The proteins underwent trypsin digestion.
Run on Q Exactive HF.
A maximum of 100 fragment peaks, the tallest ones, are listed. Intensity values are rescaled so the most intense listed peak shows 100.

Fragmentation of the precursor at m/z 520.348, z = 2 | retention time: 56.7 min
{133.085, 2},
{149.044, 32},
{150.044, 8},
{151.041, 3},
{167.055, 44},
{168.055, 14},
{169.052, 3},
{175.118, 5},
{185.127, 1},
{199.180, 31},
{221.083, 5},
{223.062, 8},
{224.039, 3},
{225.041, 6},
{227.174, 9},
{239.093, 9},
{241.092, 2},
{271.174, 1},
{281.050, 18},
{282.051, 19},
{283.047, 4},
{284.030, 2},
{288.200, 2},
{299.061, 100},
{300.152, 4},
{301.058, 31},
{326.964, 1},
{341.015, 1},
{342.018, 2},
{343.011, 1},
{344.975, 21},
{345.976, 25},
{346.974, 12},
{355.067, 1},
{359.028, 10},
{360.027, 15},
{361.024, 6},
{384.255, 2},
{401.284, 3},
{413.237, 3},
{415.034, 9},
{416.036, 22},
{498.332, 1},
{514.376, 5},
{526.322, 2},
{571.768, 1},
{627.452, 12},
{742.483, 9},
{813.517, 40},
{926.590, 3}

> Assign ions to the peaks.
175.118 [y1] | 288.200 [y2] | 401.284 [y3] | 514.376 [y4] | 627.452 [y5] | 742.483 [y6] | 813.517 [y7] | 926.590 [y8] | 227.174 [b2] | 413.237 [b4] | 526.322 [b5] | 271.174 [y2-NH3] | 384.255 [y3-NH3] | 199.180 [a2] | 300.152 [int(IAD)]

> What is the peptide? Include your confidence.
LIADLLLLR
Confidence: 99%

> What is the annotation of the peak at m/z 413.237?
The ion b4 accounts for m/z 413.237: the first 4 residues (LIAD), charge 1+.

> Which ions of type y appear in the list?
y1, y2, y3, y4, y5, y6, y7 and y8.

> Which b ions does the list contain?
b2, b4 and b5.